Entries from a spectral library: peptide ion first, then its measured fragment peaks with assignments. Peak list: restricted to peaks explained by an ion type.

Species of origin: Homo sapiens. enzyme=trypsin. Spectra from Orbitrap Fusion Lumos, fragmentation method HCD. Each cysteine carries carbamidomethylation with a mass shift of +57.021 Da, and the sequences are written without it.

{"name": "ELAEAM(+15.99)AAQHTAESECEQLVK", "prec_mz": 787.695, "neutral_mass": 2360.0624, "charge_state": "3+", "mz": [215.139, 243.134, 296.160, 496.240, 850.901, 924.421, 927.940, 959.937, 960.439, 992.471, 1024.461, 1059.977, 1060.479, 1121.515, 1192.555, 1293.603, 1430.654], "I": [81, 24, 20, 20, 37, 22, 21, 68, 100, 40, 19, 50, 93, 25, 29, 30, 23], "ann": ["a2", "b2", "b3-H2O", "b5-H2O", "y15 2+", "y16 2+", "y17-CH4SO 2+", "y17 2+", "y17 2+ iso1", "y8", "y18 2+", "y19 2+", "y19 2+ iso1", "y9", "y10", "y11", "y12"]}
Confidence: 99%

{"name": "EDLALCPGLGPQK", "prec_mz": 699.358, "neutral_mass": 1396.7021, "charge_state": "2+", "mz": [129.102, 147.113, 245.076, 340.150, 358.160, 411.188, 429.246, 696.404, 856.434, 969.518, 1040.557], "I": [14, 14, 20, 15, 16, 19, 22, 100, 78, 55, 42], "ann": ["y1-H2O", "y1", "b2", "b3-H2O", "b3", "b4-H2O", "y4", "y7", "y8", "y9", "y10"]}
Confidence: 99%

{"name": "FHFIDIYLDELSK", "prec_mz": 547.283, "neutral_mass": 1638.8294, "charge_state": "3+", "mz": [136.075, 229.118, 234.145, 245.077, 285.134, 347.229, 358.161, 432.203, 476.271, 513.245, 545.287, 591.298, 642.303, 660.314, 704.382, 745.403, 773.397, 867.445, 936.460], "I": [91, 7, 22, 7, 29, 13, 14, 22, 19, 9, 8, 90, 7, 71, 100, 17, 79, 41, 24], "ann": ["immonium Y", "internal ID", "y2", "internal DE", "b2", "y3", "internal LDE", "b3", "y4", "internal HFID", "b4", "y5", "b5-H2O", "b5", "y6", "a6", "b6", "y7", "b7"]}
Confidence: 99%